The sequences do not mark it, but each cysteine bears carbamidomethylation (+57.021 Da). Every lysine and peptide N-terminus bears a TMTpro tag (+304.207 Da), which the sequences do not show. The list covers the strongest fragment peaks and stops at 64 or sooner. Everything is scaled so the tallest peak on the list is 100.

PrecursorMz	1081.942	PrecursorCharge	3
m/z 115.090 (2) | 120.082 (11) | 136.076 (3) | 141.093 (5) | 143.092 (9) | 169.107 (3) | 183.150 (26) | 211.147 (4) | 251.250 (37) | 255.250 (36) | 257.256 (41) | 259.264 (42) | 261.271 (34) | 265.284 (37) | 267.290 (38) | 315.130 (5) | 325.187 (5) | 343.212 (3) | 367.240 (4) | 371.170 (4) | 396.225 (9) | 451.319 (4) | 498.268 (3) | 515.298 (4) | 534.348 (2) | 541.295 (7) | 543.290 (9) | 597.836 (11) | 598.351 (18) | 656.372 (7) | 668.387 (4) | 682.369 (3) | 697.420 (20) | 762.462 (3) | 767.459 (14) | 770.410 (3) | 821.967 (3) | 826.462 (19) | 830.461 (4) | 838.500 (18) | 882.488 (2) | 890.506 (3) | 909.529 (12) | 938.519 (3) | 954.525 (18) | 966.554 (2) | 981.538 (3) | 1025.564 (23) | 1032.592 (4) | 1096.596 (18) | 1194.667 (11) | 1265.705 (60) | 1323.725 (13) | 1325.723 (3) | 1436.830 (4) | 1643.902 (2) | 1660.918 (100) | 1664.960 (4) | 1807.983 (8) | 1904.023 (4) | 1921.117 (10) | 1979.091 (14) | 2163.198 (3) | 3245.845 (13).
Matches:
1) LSYVAAGDLAPINAFIGGLAAQEVM(ox)K	99%
Chemical formula: C135[13C]14H241N31[15N]4O42S
Backbone bonds with an ion: 18 of 25
Observed mass: 3242.804 Da
Peak assignments: {"y1": 451.32, "y2": 598.35, "y3": 697.42, "y4": 826.46, "y5": 954.53, "y6": 1025.56, "y7": 1096.60, "y10": 1323.73, "y16": 1979.09, "y18": 2163.20, "b3": 668.39, "b4": 767.46, "b5": 838.50, "b6": 909.53, "b7": 966.55, "b9": 1194.67, "b10": 1265.71, "b14": 1660.92, "b15": 1807.98, "y4-CH4SO": 762.46, "y7-CH4SO": 1032.59, "y16-NH3(2+)": 981.54, "b14-NH3": 1643.90, "b16-NH3": 1904.02, "int AAGD": 315.13, "int PIN": 325.19, "int APIN": 396.23, "int PINAF": 543.29, "int PINAFI": 656.37, "imm(F)": 120.08, "imm(Y)": 136.08}

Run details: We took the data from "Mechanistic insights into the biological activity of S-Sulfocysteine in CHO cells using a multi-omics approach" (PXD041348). The biological source of the sample is Cricetulus griseus. Conditions of this sample: run type: fraction series; strain: CHO-K1 GS; material: cells; extract: tryptic peptides, high pH reversed-phase fraction; fraction: fraction 4. Proteins were proteolysed with trypsin. MS/MS acquired on timsTOF Pro.